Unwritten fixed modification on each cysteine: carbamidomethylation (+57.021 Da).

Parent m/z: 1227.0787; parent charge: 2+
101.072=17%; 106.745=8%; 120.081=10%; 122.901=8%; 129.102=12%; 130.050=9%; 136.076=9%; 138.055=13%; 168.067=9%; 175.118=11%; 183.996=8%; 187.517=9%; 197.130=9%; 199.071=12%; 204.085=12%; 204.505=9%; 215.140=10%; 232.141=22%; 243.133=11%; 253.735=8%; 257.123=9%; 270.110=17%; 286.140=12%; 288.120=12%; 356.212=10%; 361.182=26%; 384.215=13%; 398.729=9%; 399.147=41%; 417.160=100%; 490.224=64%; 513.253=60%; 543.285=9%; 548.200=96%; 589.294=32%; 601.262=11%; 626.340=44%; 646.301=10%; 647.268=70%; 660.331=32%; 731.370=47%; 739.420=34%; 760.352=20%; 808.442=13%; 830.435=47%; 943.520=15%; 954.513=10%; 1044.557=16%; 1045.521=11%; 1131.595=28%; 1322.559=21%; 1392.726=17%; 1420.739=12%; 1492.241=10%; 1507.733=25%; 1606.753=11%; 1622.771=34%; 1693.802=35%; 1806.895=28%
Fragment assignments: 175.118 = y_1 +R | 232.141 = y_2 +G | 361.182 = y_3 +E | 490.224 = y_4 +E | 589.294 = y_5 +V | 660.331 = y_6 +A | 731.370 = y_7 +A | 830.435 = y_8 +V | 943.520 = y_9 +I | 1044.557 = y_10 +T | 1131.595 = y_11 +S | 1392.726 = y_13 +NF | 1507.733 = y_14 +D | 1622.771 = y_15 +D | 1693.802 = y_16 +A | 1806.895 = y_17 +L | 130.050 = b_1 +[Formyl]-T | 288.120 = b_3 +AS | 417.160 = b_4 +E | 548.200 = b_5 +M | 647.268 = b_6 +V | 760.352 = b_7 +L | 1322.559 = b_12 | 270.110 = b_3-H2O | 399.147 = b_4-H2O | 197.130 = internal TI-H2O | 215.140 = internal TI | 120.081 = immonium F
Rank 1: [Formyl]-TASEMVLADDNFSTIVAAVEEGR
How sure: fairly confident, 90%
Lower-ranked matches: none
Mods: formylation on the N-terminus
Elemental formula: C103H165N27O40S
Calculated mass: 2452.1428 Da
Intensity explained: 67%
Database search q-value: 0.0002

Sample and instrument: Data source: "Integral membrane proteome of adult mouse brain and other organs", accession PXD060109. Species: Mus musculus. Sample conditions: genotype: wild type; material: skeletal muscle; extract: integral membrane fraction (carbonate-extracted); time: adult. The peptides come from proteins digested with trypsin.